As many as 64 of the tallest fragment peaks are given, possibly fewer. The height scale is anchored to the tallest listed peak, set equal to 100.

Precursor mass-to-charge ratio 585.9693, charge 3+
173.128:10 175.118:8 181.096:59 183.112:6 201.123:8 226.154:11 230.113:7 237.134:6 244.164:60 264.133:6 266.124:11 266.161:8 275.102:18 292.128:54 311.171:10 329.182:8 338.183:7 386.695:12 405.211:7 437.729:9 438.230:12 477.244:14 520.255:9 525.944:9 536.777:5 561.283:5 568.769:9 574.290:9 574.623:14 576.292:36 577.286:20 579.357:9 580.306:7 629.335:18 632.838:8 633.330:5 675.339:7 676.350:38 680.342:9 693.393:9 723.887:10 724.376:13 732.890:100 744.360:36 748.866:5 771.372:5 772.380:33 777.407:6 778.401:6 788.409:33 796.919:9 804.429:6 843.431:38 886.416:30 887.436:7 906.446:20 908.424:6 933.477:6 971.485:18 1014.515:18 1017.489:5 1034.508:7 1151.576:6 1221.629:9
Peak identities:
173.128 → int. LS-CO
183.112 → int. LS-H2O
201.123 → int. LS
226.154 → y2-H2O+
244.164 → y2+
264.133 → a2+
266.161 → int. HK
275.102 → b2-NH3+
292.128 → b2+
311.171 → int. QLS-H2O
329.182 → int. QLS
338.183 → int. SIH
386.695 → y7++
405.211 → b3+
561.283 → y5+
576.292 → y10++
632.838 → y11++
676.350 → y12++
723.887 → y13-H2O++
724.376 → b6-H2O+
732.890 → y13++
772.380 → y7+
788.409 → y14-NH3++
796.919 → y14++
886.416 → y8+
1014.515 → y9+
1151.576 → y10+
Hits: {"YQLSIHKNPNTSEPK": "high, 99%"}
PTMs: none
Molecular formula: C77H122N22O25
Precursor error: -5.2 ppm
Share of listed intensity explained: 56%
Backbone bonds with an ion: 10 of 14
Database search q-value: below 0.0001
Order not shown by the fragments: P9-N10, T11-E13, P14-K15

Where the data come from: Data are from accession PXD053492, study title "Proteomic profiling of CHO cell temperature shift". The sample analysed here came from Cricetulus griseus. Sample details: strain: CHO-K1 (monoclonal antibody producing); material: cells; medium: SFM-II; treatment: temperature shift to 31 °C. The protease used was trypsin. For these measurements the instrument was Orbitrap Eclipse and fragmentation was done by HCD.